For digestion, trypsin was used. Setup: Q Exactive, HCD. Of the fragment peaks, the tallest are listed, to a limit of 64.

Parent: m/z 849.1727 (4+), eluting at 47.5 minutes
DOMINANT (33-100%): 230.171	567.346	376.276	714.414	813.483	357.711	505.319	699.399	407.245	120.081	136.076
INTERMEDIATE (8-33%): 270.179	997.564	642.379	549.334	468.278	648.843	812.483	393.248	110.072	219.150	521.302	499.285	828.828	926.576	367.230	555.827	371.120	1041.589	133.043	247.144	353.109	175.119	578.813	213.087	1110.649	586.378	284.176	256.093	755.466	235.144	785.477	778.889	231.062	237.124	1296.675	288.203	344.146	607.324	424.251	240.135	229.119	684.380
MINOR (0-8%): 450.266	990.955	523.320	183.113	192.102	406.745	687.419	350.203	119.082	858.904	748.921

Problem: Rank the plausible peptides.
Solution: (tmt)-HTVFVLDDGTVYTC(cam)GC(cam)NDLGQLGHEK(tmt) (0.99)

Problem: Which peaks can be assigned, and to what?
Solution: {"y1": 376.276, "y2": 505.319, "y3": 642.379, "y4": 699.399, "y4²⁺": 350.203, "y5": 812.483, "y5²⁺": 406.745, "y7": 997.564, "y7²⁺": 499.285, "y8": 1110.649, "y8²⁺": 555.827, "y12²⁺": 778.889, "y13²⁺": 858.904, "y15²⁺": 990.955, "b1": 367.230, "b2": 468.278, "b3": 567.346, "b3²⁺": 284.176, "b4": 714.414, "b4²⁺": 357.711, "b5": 813.483, "b5²⁺": 407.245, "b6": 926.576, "b7": 1041.589, "b7²⁺": 521.302, "b8²⁺": 578.813, "b9²⁺": 607.324, "b2-H2O": 450.266, "b3-H2O": 549.334, "b10-H2O": 1296.675, "b10-H2O²⁺": 648.843, "VF-CO internal": 219.150, "LD internal": 229.119, "DD internal": 231.062, "VF internal": 247.144, "LDD internal": 344.146, "imm. H": 110.072, "imm. F": 120.081, "imm. C(cam)": 133.043, "imm. Y": 136.076, "cleaved tag": 230.171}